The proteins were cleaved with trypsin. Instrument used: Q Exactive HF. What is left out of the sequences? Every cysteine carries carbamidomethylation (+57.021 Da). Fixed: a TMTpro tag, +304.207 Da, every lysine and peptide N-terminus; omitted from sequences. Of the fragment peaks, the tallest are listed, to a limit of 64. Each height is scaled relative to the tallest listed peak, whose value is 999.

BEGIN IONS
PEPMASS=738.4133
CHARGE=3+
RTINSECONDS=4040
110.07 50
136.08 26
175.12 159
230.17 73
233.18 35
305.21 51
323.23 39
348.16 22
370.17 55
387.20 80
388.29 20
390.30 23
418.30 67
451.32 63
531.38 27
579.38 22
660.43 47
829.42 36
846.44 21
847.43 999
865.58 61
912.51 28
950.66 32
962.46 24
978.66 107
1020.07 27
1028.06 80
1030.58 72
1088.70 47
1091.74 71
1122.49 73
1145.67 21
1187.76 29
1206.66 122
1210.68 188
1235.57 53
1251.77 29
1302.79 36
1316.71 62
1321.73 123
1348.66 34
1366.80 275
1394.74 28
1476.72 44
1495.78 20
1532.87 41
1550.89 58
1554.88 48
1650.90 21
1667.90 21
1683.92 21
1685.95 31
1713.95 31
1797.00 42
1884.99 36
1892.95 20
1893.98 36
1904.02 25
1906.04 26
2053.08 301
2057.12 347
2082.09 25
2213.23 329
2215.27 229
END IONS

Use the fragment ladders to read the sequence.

Since the precursor at m/z 738.4133 has charge 3+, its neutral mass is 2212.218 Da.

We read the y series from the C-terminus, starting from water plus a proton (19.018):
y1 175.12: +156.10 = R
y3 387.20: +212.08 = a gap (could be D + P, in either order)
y ion 847.43: +460.23 = unidentified residues
y ion 962.46: +115.03 = D
y ion 1122.49: +160.03 = C(+57.02)
y ion 1235.57: +113.08 = L/I
y ion 1348.66: +113.09 = L/I
y ion 1476.72: +128.06 = Q
The last y ion falls 736.51 short of MH+, which corresponds to K(+304.21) with the terminal +304.21

Start at 1.007 (a proton) and follow the b series from the N-terminus:
b2 865.58: +864.57 = a gap (could be K(+304.21) + Q, after taking off the terminal +304.21, in either order)
b3 978.66: +113.08 = L/I
b4 1091.74: +113.08 = L/I
b5 1251.77: +160.03 = C(+57.02)
b6 1366.80: +115.03 = D
b8 1550.89: +184.09 = a gap (could be P + S, in either order)
b9 1713.95: +163.06 = Y

Given the precursor mass, the b ion at 1713.95 and the y ion at 387.20 break bonds that are 113.08 apart: L/I

Reading, N- to C-terminus: KQLLCD[184.09 Da]YL[212.08 Da]R (unresolved stretches are given as masses). Read L as L or I.

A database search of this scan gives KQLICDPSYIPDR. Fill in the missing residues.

184.09: PS, 184.085 by calculation
212.08: PD, 212.080 by calculation
Its calculated mass is 2212.217 Da, and the precursor gives 2212.218.

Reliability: confident, 99%
Peak identities: immonium Y (136.08), y1 (175.12), tag ion (305.21), internal PSY (348.16), y3-NH3 (370.17), y3 (387.20), y7-H2O (829.42), y7 (847.43), b2 (865.58), a3 (950.66), y8 (962.46), b3 (978.66), b12²⁺ (1020.07), b4 (1091.74), y9 (1122.49), y10 (1235.57), b5 (1251.77), y11 (1348.66), b6 (1366.80), y12 (1476.72), b8-H2O (1532.87), b8 (1550.89), a9 (1685.95), b9 (1713.95), precursor (2213.23)